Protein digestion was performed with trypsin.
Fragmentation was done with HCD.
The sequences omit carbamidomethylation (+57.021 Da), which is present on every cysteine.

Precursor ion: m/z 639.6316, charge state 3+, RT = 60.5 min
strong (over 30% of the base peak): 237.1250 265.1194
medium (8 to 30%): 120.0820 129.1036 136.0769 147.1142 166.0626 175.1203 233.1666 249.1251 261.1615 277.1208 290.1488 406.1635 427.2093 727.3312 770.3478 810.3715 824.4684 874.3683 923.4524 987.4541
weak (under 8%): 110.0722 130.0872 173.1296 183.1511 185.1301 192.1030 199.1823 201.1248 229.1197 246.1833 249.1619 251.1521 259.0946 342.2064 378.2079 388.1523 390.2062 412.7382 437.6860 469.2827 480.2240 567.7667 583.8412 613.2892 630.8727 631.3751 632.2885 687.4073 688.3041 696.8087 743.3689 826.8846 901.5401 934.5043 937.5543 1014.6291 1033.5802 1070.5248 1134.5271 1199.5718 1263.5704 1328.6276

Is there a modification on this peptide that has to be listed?
Yes, specifically oxidation on M9.

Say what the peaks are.
175.12 [y1 +R], 290.15 [y2 +D], 427.21 [y3 +H], 613.29 [y4 +W], 727.33 [y5 +N], 874.37 [y6 +M(ox)], 437.69 [y6 2+], 987.45 [y7 +L], 1134.53 [y8 +F], 567.77 [y8 2+], 1263.57 [y9 +E], 632.29 [y9 2+], 696.81 [y10 2+ +E], 770.35 [y11 2+ +F], 826.88 [y12 2+ +L], 265.12 [b2 +TY], 378.21 [b3 +L], 810.37 [y6-CH4SO], 923.45 [y7-CH4SO], 1070.52 [y8-CH4SO], 1199.57 [y9-CH4SO], 688.30 [y10-NH3 2+], 237.13 [a2], 233.17 [internal LF-CO], 249.13 [internal FE-CO], 259.09 [internal EE], 261.16 [internal LF], 277.12 [internal FE], 388.15 [internal FEE-H2O], 390.21 [internal LFE], 406.16 [internal FEE], 110.07 [imm(H)], 120.08 [imm(F)], 136.08 [imm(Y)]

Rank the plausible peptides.
TYLFEEFLM(ox)NWHDR, almost certain

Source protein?
Cytoplasmic dynein 2 heavy chain 1 (DYNC2H1, Q8NCM8), residues 1156 to 1169.